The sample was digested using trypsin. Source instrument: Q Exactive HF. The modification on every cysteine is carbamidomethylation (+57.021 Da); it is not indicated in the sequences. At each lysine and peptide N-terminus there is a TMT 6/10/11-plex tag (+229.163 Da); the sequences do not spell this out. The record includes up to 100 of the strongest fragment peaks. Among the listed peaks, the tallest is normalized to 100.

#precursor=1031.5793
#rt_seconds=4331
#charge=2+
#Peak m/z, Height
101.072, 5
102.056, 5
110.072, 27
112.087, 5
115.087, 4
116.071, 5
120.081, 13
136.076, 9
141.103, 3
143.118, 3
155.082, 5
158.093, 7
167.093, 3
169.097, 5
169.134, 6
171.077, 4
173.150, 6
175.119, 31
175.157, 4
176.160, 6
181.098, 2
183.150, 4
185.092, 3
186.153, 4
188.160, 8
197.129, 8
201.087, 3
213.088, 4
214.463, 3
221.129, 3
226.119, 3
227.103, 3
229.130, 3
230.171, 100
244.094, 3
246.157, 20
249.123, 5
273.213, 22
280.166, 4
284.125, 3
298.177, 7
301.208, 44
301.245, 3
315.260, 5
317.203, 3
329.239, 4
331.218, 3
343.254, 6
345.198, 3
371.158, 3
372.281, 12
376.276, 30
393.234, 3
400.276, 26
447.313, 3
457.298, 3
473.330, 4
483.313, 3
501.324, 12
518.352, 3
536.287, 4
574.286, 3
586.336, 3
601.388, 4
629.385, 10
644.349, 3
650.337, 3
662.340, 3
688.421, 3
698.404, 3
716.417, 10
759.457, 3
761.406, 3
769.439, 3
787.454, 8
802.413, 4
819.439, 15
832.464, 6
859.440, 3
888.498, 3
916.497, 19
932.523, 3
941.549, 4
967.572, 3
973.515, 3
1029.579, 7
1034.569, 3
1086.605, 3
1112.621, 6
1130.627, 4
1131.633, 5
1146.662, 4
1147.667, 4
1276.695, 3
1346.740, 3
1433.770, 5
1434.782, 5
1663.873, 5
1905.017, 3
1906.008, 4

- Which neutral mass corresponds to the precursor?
  2061.144 Da = 2 × (m/z − 1.00728).

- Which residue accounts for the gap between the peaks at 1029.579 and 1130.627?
  The gap amounts to 101.048; the matching residue is threonine (T) at residue mass 101.048.

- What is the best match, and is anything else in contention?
  AVTQSAEITIPVTFEAR (prob. 99%)

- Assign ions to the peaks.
  y1 175.119; y2 246.157; y7 819.439; y8 932.523; y10 1146.662; y12 1346.740; y13 1433.770; b1 301.208; b2 400.276; b3 501.324; b4 629.385; b5 716.417; b6 787.454; b7 916.497; b8 1029.579; b9 1130.627; y1-NH3 158.093; y2-NH3 229.130; y7-NH3 802.413; b3-H2O 483.313; b5-H2O 698.404; b6-H2O 769.439; b9-H2O 1112.621; a1 273.213; a2 372.281; a3 473.330; a4 601.388; a5 688.421; a6 759.457; a7 888.498; int PV-CO 169.134; int PV 197.129; int AE 201.087; int TF-CO 221.129; int TF 249.123; int PVT-H2O 280.166; int PVT 298.177; int PVTFE 574.286; imm Q 101.072; imm E 102.056; imm R-NH3 112.087; imm F 120.081; cleaved tag 230.171; b9 iso1 1131.633; y10 iso1 1147.667; y13 iso1 1434.782

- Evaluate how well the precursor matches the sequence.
  The error is +6.4 ppm, given a calculated m/z of 1031.5727.

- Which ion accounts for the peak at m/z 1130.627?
  Peak at m/z 1130.627, assigned b9: the first 9 residues (AVTQSAEIT), charge 1+.

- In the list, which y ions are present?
  y1, y2, y7, y8, y10, y12 and y13.